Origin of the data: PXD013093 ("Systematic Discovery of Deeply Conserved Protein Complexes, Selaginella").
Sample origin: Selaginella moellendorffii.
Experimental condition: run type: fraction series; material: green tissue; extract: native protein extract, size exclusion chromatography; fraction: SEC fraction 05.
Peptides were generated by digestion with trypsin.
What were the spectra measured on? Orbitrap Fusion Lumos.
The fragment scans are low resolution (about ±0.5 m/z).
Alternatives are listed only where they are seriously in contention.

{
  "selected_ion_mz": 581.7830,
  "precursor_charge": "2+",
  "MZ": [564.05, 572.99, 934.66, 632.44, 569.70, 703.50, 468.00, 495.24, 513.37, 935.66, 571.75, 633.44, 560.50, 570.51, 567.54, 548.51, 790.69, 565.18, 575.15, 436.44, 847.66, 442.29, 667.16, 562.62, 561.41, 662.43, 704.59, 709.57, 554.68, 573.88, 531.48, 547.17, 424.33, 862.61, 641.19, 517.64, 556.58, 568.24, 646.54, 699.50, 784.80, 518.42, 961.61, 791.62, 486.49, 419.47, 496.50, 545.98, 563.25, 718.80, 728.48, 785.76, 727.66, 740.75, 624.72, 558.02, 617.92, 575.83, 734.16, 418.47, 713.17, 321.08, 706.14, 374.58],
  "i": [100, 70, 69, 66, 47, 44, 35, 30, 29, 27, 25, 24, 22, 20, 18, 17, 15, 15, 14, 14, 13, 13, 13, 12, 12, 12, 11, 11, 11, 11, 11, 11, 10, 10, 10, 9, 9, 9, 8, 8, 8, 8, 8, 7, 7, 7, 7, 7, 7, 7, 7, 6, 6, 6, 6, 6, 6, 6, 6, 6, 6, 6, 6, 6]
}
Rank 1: EVSGSAPVDSSK
Certainty: 0.99
PTMs: none; Calculated mass: 1161.5513 Da; Precursor mass error: +0.1 ppm; Explained intensity: 45%; Bonds covered: 6 of 11; Organism: Selaginella moellendorffii; Order taken from the database: E1-V2, P7-V8, D9-K12
Identified fragments: 436.44 y4, 632.44 y6, 703.50 y7, 790.69 y8, 847.66 y9, 934.66 y10, 468.00 y10++, 531.48 b6, 727.66 b8, 418.47 y4-H2O, 419.47 y4-NH3, 442.29 b5-H2O, 513.37 b6-H2O, 709.57 b8-H2O, 572.99 prec-H2O++, 633.44 y6 iso1, 704.59 y7 iso1, 791.62 y8 iso1, 935.66 y10 iso1